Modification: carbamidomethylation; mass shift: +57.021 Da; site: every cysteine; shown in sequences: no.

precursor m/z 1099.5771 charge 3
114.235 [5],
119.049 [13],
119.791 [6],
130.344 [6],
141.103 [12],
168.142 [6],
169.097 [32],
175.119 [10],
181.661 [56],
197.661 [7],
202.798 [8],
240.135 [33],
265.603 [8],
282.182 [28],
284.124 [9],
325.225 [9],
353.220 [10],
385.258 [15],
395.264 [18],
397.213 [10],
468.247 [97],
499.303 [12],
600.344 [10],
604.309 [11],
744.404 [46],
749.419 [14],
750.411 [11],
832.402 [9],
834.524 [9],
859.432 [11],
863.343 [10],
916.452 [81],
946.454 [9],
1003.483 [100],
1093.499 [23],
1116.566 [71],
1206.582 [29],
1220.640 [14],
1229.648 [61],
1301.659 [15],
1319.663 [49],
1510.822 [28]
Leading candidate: AM[Oxidation]GLVDTQGGFLIPAALDPAILLSGDGSTNPIR (0.90)
Chemical formula: C145H238N38O47S
Calculated mass: 3295.7122 Da
Cleavages seen: 15 of 32
Protein: Probable PhiRv1 phage protein (Rv1576c, O06614)
Protein positions: 182-214
Order not fixed by the main ion series: A1-Q8, G9-F11, P14-D18, P19-I21, G27-S28, P31-I32
Fragment annotation:
| m/z | ion |
|---|---|
| 1003.48 | y10 |
| 468.25 | internal PAALD |
| 916.45 | y9 |
| 1116.57 | y11 |
| 1229.65 | y12 |
| 1319.66 | b13 |
| 744.40 | y7 |
| 240.14 | internal PAA |
| 169.10 | internal PA |
| 1206.58 | b12 |
| 1510.82 | y15 |
| 282.18 | internal IPA |
| 1093.50 | b11 |
| 395.26 | internal LIPA |
| 385.26 | y3 |
| 1301.66 | b13-H2O |
| 141.10 | internal PA-CO |
| 499.30 | y4 |
| 859.43 | y8 |
| 600.34 | y5 |
| 175.12 | y1 |
| 353.22 | internal IPAA |
| 832.40 | b8 |
| 284.12 | internal DPA |

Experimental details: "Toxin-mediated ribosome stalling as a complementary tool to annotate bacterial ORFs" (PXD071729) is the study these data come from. Species sampled: Mycobacterium tuberculosis H37Rv. The proteins were cleaved with trypsin. Spectra were acquired on Orbitrap Eclipse.